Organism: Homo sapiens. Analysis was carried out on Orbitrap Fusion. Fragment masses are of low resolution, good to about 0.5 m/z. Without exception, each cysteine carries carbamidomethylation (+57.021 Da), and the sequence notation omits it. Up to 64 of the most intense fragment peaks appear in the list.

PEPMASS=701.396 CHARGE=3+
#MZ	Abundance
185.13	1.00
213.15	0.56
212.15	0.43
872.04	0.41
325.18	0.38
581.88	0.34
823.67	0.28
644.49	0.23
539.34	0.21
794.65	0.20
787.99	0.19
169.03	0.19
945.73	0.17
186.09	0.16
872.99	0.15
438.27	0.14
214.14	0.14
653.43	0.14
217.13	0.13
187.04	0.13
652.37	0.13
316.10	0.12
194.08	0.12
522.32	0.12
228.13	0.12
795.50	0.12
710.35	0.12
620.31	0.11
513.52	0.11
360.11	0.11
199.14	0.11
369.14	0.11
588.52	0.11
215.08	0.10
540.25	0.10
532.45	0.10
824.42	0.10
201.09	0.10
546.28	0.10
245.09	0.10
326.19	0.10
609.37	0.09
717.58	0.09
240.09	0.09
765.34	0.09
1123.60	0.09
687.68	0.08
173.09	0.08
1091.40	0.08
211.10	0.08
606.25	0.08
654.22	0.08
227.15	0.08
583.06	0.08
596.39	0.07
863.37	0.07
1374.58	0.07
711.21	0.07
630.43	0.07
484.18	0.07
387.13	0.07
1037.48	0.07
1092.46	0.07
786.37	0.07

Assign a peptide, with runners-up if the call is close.
VIFPAAEDK(+8)DQDLITIIGK(+8) (confidence 99%)

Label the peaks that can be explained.
185.13 a2 | 194.08 y2-H2O | 212.15 y2 | 213.15 b2 | 325.18 y3 | 360.11 b3 | 438.27 y4 | 522.32 y5-NH3 | 539.34 y5 | 540.25 y5 iso1 | 581.88 y16+++ | 630.43 y11++ | 652.37 y6 | 687.68 y12++ | 710.35 b7-H2O | 787.99 y14++ | 823.67 y15++ | 824.42 b15-NH3++ or b15-H2O++ | 872.04 y16++ | 945.73 y17++ | 1123.60 y10

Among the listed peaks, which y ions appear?
y2, y3, y4, y5, y6, y10, y11, y12, y14, y15, y16 and y17.

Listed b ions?
b2 and b3.